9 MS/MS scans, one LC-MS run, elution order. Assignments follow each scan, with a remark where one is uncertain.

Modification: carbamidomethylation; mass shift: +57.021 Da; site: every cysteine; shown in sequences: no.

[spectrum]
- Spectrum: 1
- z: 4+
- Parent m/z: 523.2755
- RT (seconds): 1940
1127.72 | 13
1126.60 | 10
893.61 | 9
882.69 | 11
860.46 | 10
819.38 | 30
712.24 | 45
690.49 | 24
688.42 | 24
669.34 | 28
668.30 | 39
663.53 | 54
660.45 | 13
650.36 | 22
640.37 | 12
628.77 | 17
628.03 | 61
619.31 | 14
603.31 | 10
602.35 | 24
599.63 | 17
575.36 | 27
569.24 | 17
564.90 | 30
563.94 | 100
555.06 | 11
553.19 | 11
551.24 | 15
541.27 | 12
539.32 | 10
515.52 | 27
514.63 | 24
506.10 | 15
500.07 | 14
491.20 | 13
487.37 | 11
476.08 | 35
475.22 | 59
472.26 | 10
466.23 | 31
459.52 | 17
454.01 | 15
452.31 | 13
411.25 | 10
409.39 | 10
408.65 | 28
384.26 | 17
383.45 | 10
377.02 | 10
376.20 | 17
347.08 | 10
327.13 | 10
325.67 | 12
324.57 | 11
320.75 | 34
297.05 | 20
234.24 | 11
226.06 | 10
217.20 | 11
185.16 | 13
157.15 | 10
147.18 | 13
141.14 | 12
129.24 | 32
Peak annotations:
  147.18 y_1
  383.45 b_8^2
  384.26 y_3-18 or y_6^2
  475.22 y_13^3
  515.52 y_8^2
  539.32 y_4
  541.27 a_6
  551.24 b_6-18
  563.94 y_9^2 or b_17^3
  569.24 b_6
  599.63 y_10^2
  628.03 y_11^2
  650.36 y_5-18 or b_7-18
  663.53 y_12^2
  668.30 y_5 or b_7
  712.24 y_13^2 or b_15^2
  1126.60 y_9
Plausible peptides:
#1 VTSHGSVPAGAPFDVEHVRK (prob. 0.99)
Theoretical neutral mass: 2089.0705 Da
Bonds covered: 9 of 19
Order not shown by the fragments: V1-S6, F13-E16, H17-R19

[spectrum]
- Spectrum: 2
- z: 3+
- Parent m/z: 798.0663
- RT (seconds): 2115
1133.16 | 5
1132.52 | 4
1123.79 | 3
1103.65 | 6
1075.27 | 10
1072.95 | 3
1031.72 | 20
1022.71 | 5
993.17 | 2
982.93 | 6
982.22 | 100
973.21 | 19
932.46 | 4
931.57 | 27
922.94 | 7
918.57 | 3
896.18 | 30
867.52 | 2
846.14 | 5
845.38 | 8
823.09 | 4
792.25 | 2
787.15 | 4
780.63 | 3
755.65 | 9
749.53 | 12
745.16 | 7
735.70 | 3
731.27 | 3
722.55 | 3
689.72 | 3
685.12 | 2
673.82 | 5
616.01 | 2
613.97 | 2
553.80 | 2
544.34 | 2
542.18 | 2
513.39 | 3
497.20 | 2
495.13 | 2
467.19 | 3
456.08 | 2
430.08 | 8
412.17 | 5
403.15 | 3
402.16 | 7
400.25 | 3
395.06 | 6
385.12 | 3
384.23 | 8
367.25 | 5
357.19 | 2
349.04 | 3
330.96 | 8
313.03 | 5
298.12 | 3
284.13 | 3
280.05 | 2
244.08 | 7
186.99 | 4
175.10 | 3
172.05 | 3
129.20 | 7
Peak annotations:
  244.08 b_3
  412.17 b_5-18
  430.08 b_5
  544.34 y_5-17
  749.53 b_22^3 or y_21-18^3
  755.65 y_21^3
  845.38 y_15^2
  896.18 y_16^2
  918.57 y_8
  931.57 y_17^2 or b_10
  973.21 b_19^2 or y_18-18^2
  982.22 y_18^2
  1031.72 y_19^2
  1075.27 y_20^2
  1103.65 y_10
Plausible peptides:
#1 GADSVTATVEDDKGKTQQLTAEK (prob. 0.99)
Theoretical neutral mass: 2391.1765 Da
Bonds covered: 8 of 22
Order not shown by the fragments: G1-A2, T6-A7, V9-K13, G14-K15, T16-K23

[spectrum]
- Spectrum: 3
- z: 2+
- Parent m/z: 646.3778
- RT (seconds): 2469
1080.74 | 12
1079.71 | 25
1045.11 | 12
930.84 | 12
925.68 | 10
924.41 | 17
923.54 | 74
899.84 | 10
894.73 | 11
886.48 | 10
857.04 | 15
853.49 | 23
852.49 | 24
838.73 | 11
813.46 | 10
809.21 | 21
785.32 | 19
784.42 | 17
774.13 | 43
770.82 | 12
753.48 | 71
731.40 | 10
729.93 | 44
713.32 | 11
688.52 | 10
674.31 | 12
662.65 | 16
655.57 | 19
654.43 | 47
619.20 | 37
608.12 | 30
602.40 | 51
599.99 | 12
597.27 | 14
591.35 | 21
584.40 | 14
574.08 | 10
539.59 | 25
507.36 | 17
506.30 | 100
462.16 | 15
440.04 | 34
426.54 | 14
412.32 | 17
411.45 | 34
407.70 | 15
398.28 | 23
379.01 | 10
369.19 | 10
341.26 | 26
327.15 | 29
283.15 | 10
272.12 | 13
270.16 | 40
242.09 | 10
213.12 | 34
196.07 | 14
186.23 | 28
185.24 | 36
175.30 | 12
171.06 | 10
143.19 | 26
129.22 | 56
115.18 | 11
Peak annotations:
  175.30 y_1
  185.24 a_2
  213.12 b_2
  242.09 a_3
  270.16 b_3
  341.26 a_4
  369.19 b_4
  411.45 y_3
  440.04 b_5
  539.59 b_6
  597.27 y_5
  654.43 y_6
  655.57 y_6 isotope
  753.48 y_7
  852.49 y_8
  923.54 y_9
  924.41 y_9 isotope
  1079.71 y_11
  1080.74 y_11 isotope
Plausible peptides:
#1 VIGVAVVGADHVR (prob. 0.99)
Theoretical neutral mass: 1290.7408 Da
Bonds covered: 9 of 12
Order not shown by the fragments: V1-I2, A9-D10, H11-V12

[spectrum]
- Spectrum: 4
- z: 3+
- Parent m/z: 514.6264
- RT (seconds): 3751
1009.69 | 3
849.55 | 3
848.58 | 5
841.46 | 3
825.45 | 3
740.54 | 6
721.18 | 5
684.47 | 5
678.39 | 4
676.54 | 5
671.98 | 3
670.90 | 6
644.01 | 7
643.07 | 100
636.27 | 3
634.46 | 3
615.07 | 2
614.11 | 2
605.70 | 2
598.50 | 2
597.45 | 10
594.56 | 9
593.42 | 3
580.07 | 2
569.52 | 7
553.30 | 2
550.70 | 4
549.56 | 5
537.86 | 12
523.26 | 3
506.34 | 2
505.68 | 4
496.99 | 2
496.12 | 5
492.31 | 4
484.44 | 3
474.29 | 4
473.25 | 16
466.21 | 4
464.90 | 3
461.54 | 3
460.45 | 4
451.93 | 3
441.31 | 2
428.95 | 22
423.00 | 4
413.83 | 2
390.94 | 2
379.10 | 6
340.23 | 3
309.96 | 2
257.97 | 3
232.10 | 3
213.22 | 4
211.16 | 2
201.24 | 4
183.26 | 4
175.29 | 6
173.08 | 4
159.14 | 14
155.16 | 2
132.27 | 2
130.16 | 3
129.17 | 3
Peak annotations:
  159.14 b_2
  175.29 y_1
  428.95 y_11^3
  460.45 y_4
  473.25 y_8^2
  484.44 b_9^2
  537.86 y_9^2
  594.56 y_10^2
  597.45 b_6
  643.07 y_11^2
  721.18 y_13^2
Plausible peptides:
#1 TGVPLETLRDIATR (prob. 0.50)
#2 TGVPIETLRDIATR (prob. 0.50)

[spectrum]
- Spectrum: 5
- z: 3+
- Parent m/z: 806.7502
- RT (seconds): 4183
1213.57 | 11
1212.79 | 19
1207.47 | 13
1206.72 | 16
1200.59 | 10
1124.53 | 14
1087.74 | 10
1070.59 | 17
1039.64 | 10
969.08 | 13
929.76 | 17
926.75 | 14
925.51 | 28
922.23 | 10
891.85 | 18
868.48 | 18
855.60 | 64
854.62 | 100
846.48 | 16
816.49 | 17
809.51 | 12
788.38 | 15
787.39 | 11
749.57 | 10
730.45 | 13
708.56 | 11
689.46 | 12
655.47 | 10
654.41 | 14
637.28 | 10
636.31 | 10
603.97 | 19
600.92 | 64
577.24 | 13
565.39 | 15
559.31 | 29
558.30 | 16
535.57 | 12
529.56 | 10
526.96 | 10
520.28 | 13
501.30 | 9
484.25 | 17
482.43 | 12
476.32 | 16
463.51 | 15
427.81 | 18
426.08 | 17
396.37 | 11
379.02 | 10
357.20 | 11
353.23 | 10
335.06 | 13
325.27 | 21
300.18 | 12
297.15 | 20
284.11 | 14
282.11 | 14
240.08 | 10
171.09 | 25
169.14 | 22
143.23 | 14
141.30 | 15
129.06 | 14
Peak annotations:
  171.09 b_2-18
  357.20 b_4-18
  427.81 y_8^2
  463.51 y_9^2
  558.30 y_5
  559.31 b_6-18
  577.24 b_6
  603.97 y_12^2
  787.39 b_8
  816.49 y_17^2
  854.62 y_8
  855.60 y_8 isotope
  925.51 y_9
  1070.59 b_11
  1206.72 y_12
  1212.79 b_13
Plausible peptides:
#1 TSGEAMPLPADAAPALAPAQPVQSK (prob. 0.90)
Theoretical neutral mass: 2417.2261 Da
Bonds covered: 7 of 24
Protein: Ribonuclease H (rnhA, A9W185)
Position in protein: 149-173
Species: Methylorubrum extorquens
Order not shown by the fragments: T1-M6, P7-L8, P9-D11, P14-L16, P18-Q20, P21-K25

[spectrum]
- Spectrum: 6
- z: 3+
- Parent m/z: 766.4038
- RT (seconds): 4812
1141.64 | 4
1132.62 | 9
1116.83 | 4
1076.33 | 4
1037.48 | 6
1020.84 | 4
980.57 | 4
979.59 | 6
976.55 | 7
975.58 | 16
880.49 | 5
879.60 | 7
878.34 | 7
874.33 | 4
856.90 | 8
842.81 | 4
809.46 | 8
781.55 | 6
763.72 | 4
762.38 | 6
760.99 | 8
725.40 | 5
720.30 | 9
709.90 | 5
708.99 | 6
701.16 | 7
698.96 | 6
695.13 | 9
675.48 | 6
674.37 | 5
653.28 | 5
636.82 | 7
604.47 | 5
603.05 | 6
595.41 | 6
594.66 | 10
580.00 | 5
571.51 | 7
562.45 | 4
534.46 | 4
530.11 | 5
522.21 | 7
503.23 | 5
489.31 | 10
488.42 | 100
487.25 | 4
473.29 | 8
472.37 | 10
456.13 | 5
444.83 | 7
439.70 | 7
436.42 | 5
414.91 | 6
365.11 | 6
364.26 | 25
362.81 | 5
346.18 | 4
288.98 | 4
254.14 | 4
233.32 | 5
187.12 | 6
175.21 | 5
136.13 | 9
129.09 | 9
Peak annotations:
  136.13 immonium Y
  175.21 y_1
  488.42 y_10^2
  781.55 y_8
  878.34 y_9
  975.58 y_10
  976.55 y_10 isotope
Plausible peptides:
#1 ATPYNTYVIEGLPPGPIANPGR (prob. 0.60)

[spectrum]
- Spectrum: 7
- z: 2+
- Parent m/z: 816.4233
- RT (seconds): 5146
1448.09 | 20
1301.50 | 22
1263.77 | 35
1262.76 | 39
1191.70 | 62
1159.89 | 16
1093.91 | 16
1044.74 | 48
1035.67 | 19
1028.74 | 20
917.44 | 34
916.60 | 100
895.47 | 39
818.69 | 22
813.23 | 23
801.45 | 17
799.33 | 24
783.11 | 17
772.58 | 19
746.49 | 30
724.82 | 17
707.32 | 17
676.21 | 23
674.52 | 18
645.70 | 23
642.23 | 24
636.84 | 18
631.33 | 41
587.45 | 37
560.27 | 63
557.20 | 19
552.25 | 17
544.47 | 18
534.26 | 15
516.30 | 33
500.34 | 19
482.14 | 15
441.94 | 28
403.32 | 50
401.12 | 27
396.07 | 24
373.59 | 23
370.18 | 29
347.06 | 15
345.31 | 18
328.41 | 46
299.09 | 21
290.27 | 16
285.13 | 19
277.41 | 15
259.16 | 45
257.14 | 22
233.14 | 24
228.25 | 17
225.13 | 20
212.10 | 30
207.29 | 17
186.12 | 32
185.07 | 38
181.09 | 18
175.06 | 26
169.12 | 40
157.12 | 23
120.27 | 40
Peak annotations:
  120.27 immonium F
  157.12 a_2 or y_1-18
  175.06 y_1
  185.07 b_2
  290.27 y_2
  370.18 b_4
  403.32 y_3
  516.30 y_4
  631.33 y_5
  746.49 y_6
  916.60 y_8
  917.44 y_8 isotope
  1044.74 y_9
  1191.70 y_10
  1262.76 y_11
  1263.77 y_11 isotope
Plausible peptides:
#1 ALGQAFQVADDILDR (prob. 0.99)
Theoretical neutral mass: 1630.8315 Da
Bonds covered: 11 of 14
Order not shown by the fragments: A1-L2, G3-Q4, V8-A9

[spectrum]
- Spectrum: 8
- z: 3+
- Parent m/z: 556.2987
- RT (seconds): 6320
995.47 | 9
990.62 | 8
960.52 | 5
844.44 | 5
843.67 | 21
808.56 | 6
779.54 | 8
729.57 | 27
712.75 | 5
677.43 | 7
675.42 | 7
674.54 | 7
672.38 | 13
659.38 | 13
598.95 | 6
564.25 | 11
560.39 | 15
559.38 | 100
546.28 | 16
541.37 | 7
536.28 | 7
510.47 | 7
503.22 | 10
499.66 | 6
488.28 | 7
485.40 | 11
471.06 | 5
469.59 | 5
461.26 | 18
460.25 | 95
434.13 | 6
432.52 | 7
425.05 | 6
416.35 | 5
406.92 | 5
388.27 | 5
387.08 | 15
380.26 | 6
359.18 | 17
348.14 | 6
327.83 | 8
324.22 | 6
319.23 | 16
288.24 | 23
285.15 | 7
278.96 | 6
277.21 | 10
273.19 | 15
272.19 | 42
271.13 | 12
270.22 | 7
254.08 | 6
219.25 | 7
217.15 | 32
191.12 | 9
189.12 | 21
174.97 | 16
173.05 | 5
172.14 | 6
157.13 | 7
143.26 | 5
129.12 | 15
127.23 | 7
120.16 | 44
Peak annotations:
  120.16 immonium F
  157.13 y_1-18
  174.97 y_1
  189.12 a_2
  217.15 b_2
  271.13 y_2-17 or b_3-17
  288.24 y_2 or b_3
  359.18 y_3
  460.25 y_4
  461.26 y_4 isotope
  541.37 y_5-18
  559.38 y_5
  560.39 y_5 isotope
  564.25 b_5
  659.38 b_6-18
  672.38 y_6
  677.43 b_6
  729.57 y_7
  843.67 y_8
  990.62 y_9
  995.47 b_9
Plausible peptides:
#1 SEAFELFNGLVTALR (prob. 0.99)
Theoretical neutral mass: 1665.8726 Da
Bonds covered: 10 of 14
Protein: Protein translocase subunit SecA (secA, B7KUB4)
Position in protein: 837-851
Species: Methylorubrum extorquens
Order not shown by the fragments: S1-E2, A3-E5, A13-L14

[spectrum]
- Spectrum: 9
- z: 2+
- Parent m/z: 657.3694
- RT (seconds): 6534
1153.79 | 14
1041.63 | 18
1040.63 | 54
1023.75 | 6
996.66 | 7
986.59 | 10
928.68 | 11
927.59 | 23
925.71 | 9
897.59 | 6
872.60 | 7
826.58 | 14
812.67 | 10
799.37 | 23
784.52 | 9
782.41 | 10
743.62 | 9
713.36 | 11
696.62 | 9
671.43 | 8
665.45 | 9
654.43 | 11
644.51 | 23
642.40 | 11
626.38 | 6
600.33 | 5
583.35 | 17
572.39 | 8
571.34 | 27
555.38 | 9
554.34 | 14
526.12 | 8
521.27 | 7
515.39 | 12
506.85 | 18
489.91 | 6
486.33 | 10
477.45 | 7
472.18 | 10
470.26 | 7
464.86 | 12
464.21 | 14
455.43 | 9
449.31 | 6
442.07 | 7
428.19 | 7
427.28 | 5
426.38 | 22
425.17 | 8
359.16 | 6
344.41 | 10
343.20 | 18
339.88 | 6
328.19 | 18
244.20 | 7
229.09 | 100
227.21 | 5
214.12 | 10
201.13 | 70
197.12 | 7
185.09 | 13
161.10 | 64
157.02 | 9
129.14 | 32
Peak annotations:
  161.10 y_2
  201.13 a_2
  229.09 b_2
  328.19 b_3
  425.17 b_4-17
  442.07 b_4
  515.39 y_5
  554.34 b_5-17
  571.34 b_5
  572.39 b_5 isotope
  626.38 y_6-18
  642.40 a_6
  644.51 y_6
  743.62 y_7
  782.41 b_7-17
  799.37 b_7
  872.60 y_8
  927.59 b_8
  928.68 b_8 isotope
  986.59 y_9
  1023.75 b_9-17
  1040.63 b_9
  1041.63 b_9 isotope
  1153.79 b_10
Plausible peptides:
#1 DLVNEVEKLLAA (prob. 0.99)
Theoretical neutral mass: 1312.7238 Da
Bonds covered: 9 of 11
Protein: Response regulator (BK022_11570, A0A1S1P663)
Position in protein: 107-118
Species: Methylorubrum extorquens
Order not shown by the fragments: D1-L2

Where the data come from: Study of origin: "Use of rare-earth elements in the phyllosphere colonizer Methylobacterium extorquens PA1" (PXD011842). organism=Methylorubrum extorquens PA1. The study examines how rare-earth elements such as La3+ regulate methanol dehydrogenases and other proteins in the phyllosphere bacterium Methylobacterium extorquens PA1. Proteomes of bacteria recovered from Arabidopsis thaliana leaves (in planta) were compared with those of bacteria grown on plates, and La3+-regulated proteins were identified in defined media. Recorded for this sample: strain: PA1; material: bacterial cells. Protease: trypsin. Fragmentation by HCD; spectra measured on Orbitrap Fusion. Fragment m/z values are accurate only to about 0.5.